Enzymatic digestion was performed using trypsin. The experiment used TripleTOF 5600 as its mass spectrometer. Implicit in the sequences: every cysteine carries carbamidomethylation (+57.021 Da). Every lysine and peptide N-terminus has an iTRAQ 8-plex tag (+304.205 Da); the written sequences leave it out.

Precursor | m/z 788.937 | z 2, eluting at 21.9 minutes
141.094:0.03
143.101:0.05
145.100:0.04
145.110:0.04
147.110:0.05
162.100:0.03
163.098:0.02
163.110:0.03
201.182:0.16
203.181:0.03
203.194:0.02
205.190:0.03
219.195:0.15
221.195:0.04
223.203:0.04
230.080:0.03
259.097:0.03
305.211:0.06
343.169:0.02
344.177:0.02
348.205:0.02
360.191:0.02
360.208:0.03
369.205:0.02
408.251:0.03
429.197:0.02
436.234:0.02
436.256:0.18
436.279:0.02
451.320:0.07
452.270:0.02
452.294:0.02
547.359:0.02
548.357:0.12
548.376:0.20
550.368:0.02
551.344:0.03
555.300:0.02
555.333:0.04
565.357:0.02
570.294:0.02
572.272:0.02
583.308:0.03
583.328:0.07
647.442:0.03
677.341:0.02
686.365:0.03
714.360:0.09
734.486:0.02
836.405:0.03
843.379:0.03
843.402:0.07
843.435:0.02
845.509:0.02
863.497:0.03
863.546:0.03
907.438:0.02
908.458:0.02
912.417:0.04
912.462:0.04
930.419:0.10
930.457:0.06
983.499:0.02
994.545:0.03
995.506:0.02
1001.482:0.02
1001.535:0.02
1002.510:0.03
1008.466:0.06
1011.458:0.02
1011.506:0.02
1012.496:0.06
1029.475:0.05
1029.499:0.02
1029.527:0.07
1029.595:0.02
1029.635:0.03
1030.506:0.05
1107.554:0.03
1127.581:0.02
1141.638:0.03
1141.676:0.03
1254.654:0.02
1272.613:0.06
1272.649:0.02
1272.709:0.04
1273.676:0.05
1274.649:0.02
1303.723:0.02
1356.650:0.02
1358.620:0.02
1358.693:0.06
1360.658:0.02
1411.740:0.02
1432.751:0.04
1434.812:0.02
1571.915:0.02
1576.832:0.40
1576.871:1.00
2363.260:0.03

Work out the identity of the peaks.
451.320 y1 | 548.376 y2 | 647.442 y3 | 734.486 y4 | 863.497 y5 | 994.545 y6 | 1141.638 y7 | 436.256 b1 | 583.328 b2 | 714.360 b3 | 843.402 b4 | 930.419 b5 | 1029.499 b6 | 845.509 y5-H2O | 912.417 b5-H2O | 1011.506 b6-H2O | 408.251 a1 | 555.333 a2 | 686.365 a3 | 1576.871 precursor | 305.211 intact tag

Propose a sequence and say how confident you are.
MFMESVPK
Estimated confidence: 99%
Alternatives: nothing close

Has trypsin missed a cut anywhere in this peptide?
No missed cleavages.

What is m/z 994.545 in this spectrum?
m/z 994.545 is identified as y6, representing the last 6 residues (MESVPK), charge 1+.